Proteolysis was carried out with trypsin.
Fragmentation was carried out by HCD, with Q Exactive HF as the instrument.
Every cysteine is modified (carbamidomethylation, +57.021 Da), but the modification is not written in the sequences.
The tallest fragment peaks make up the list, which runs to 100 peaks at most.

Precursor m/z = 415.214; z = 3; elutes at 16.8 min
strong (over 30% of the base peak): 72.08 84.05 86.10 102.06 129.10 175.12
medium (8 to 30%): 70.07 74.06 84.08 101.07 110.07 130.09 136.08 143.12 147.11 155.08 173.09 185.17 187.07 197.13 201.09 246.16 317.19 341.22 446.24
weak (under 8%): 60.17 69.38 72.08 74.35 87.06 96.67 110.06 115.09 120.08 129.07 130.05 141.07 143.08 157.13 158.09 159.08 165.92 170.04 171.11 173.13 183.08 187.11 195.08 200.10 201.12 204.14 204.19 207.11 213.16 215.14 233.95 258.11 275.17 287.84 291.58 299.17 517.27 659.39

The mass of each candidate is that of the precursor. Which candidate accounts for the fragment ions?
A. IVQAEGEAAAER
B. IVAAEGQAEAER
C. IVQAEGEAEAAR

Final answer: C, IVQAEGEAEAAR. Matched b and y ions by option: 5 for A, 2 for B and 7 for C.

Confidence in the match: 99%
Peak labels:
72.08 → imm(V)
84.05 → imm(E-H2O)
86.10 → imm(L/I)
101.07 → imm(Q)
102.06 → imm(E)
158.09 → y1-NH3+
175.12 → y1+
185.17 → a2+
213.16 → b2+
246.16 → y2+
258.11 → int AEG
299.17 → int VQA
317.19 → y3+
341.22 → b3+
446.24 → y4+
517.27 → y5+